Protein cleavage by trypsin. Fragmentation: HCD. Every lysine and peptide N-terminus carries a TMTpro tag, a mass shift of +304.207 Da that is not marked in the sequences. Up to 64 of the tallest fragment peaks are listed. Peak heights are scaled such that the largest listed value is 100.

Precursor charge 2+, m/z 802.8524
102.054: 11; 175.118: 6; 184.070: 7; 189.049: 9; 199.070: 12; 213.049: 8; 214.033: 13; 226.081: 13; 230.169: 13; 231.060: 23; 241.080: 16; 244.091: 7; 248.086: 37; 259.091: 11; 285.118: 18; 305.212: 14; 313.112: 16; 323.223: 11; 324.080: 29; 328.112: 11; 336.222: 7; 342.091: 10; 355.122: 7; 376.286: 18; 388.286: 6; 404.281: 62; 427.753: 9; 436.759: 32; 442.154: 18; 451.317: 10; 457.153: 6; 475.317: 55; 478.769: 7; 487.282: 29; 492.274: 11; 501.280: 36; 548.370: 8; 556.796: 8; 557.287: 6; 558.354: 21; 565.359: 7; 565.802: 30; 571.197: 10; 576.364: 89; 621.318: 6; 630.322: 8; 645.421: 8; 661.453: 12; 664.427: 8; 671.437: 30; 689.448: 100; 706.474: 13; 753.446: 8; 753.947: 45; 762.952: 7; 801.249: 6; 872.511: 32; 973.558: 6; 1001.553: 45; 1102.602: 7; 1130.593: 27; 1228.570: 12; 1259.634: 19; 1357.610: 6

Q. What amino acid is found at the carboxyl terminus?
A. That is aspartate (D).

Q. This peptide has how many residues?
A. Length: 11 residues.

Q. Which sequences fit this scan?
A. VATLNS[+79.9663]EEEND (99%)

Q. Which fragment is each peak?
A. 689.448: b4, 576.364: b3, 404.281: b1, 475.317: b2, 1001.553: b7-98, 248.086: y2, 872.511: b6-98, 671.437: b4-18, 1130.593: b8-98, 231.060: y2-17, 558.354: b3-18, 1259.634: b9-98, 376.286: a1, 241.080: int EE-18, 305.212: whole tag, 226.081: int EN-18, 661.453: a4, 1228.570: b8, 102.054: imm(E), 259.091: int EE, 548.370: a3, 244.091: int EN, 1357.610: b9

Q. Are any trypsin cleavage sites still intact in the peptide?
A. There are none.